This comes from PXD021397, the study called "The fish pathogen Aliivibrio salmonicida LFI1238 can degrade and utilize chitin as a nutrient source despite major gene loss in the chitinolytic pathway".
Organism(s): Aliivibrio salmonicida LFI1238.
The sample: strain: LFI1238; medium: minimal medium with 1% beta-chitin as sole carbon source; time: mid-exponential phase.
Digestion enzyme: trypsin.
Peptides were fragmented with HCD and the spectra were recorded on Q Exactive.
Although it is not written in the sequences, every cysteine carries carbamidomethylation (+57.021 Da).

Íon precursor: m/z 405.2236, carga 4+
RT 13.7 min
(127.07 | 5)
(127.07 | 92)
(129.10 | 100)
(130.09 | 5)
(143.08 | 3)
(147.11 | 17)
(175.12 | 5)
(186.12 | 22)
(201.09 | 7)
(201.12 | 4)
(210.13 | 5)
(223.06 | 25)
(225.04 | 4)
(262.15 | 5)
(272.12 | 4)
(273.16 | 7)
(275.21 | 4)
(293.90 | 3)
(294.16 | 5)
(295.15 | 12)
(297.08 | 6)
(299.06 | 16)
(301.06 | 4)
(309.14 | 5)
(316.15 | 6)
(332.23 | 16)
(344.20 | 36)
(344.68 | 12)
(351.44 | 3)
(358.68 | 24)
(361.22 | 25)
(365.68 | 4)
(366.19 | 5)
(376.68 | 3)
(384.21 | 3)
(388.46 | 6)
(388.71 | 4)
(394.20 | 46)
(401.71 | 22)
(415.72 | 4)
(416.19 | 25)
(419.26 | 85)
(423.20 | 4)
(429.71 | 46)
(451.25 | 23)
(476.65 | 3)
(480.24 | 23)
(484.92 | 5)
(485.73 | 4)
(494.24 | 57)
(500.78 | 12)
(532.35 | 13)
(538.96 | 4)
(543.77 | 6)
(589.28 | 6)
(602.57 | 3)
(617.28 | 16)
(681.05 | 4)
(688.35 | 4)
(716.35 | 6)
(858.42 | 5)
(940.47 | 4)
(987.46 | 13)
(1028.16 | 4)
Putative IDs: {"GVHEGHVAAEVISGKK": 0.99}
Modified residues: none
Elemental formula: C70H116N22O22
Share of listed intensity explained: 56%
Bond coverage: 12 of 15
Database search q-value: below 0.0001
Protein match: Dihydrolipoyl dehydrogenase (lpdA, B6ELF5)
Location: 324-339
Identified fragments:
(127.07 | 5) "?"
(127.07 | 92) "?"
(129.10 | 100) "a2"
(130.09 | 5) "y1-17"
(143.08 | 3) "int AA"
(147.11 | 17) "y1"
(175.12 | 5) "?"
(186.12 | 22) "int GK"
(201.09 | 7) "int AE"
(201.12 | 4) "int IS"
(210.13 | 5) "y4^2"
(223.06 | 25) "?"
(225.04 | 4) "?"
(262.15 | 5) "?"
(272.12 | 4) "int AAE"
(273.16 | 7) "int SGK"
(275.21 | 4) "y2"
(293.90 | 3) "?"
(294.16 | 5) "b3"
(295.15 | 12) "?"
(297.08 | 6) "?"
(299.06 | 16) "?"
(301.06 | 4) "?"
(309.14 | 5) "b6^2"
(316.15 | 6) "?"
(332.23 | 16) "y3"
(344.20 | 36) "?"
(344.68 | 12) "?"
(351.44 | 3) "?"
(358.68 | 24) "b7^2"
(361.22 | 25) "?"
(365.68 | 4) "?"
(366.19 | 5) "?"
(376.68 | 3) "?"
(384.21 | 3) "?"
(388.46 | 6) "?"
(388.71 | 4) "?"
(394.20 | 46) "b8^2"
(401.71 | 22) "?"
(415.72 | 4) "?"
(416.19 | 25) "?"
(419.26 | 85) "y4"
(423.20 | 4) "b4"
(429.71 | 46) "b9^2"
(451.25 | 23) "?"
(476.65 | 3) "?"
(480.24 | 23) "?"
(484.92 | 5) "?"
(485.73 | 4) "?"
(494.24 | 57) "b10^2"
(500.78 | 12) "?"
(532.35 | 13) "y5"
(538.96 | 4) "?"
(543.77 | 6) "b11^2"
(589.28 | 6) "a6"
(602.57 | 3) "?"
(617.28 | 16) "b6"
(681.05 | 4) "?"
(688.35 | 4) "a7"
(716.35 | 6) "b7"
(858.42 | 5) "b9"
(940.47 | 4) "?"
(987.46 | 13) "b10"
(1028.16 | 4) "?"